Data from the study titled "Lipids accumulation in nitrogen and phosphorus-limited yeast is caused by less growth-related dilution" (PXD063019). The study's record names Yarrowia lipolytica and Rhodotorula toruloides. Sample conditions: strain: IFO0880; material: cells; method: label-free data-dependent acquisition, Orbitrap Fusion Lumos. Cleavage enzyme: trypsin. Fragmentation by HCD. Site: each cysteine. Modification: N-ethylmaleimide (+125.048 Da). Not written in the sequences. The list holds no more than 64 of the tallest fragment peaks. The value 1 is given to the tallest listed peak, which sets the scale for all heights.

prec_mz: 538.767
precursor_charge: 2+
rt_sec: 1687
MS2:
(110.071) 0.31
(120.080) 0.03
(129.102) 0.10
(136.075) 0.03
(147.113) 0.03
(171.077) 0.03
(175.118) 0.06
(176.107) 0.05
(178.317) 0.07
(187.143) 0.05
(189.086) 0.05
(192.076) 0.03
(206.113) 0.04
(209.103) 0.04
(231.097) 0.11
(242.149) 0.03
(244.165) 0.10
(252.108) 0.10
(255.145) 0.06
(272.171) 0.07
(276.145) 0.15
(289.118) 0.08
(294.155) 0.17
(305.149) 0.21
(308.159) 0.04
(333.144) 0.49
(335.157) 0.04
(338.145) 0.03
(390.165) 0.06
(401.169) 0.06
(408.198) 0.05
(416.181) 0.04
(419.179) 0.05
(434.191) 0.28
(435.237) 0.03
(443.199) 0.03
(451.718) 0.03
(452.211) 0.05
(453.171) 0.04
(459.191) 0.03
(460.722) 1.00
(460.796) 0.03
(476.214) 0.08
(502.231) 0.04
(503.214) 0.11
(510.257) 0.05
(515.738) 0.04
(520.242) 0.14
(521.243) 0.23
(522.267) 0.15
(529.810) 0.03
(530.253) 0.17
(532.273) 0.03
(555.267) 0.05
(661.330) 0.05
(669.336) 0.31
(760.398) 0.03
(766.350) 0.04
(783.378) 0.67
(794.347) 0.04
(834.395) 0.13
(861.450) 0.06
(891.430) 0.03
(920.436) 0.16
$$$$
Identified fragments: [(175.118, "y1 +R"), (272.171, "y2 +P"), (435.237, "y3 +Y"), (522.267, "y4 +S"), (669.336, "y5 +F"), (783.378, "y6 +N"), (920.436, "y7 +H"), (460.722, "y7++"), (510.257, "y8++ +V"), (294.155, "b3 +GVH"), (408.198, "b4 +N"), (555.267, "b5 +F"), (255.145, "y2-NH3"), (766.350, "y6-NH3"), (452.211, "y7-NH3++"), (276.145, "b3-H2O"), (443.199, "b8-NH3++"), (129.102, "a2"), (530.253, "precursor-NH3++"), (252.108, "int. HN"), (110.071, "immonium H"), (120.080, "immonium F"), (136.075, "immonium Y")]
Ranked matches:
* GVHNFSYPR 99%
Modified residues: none | Molecular formula: C49H69N15O13 | Bonds covered: 8 of 8 | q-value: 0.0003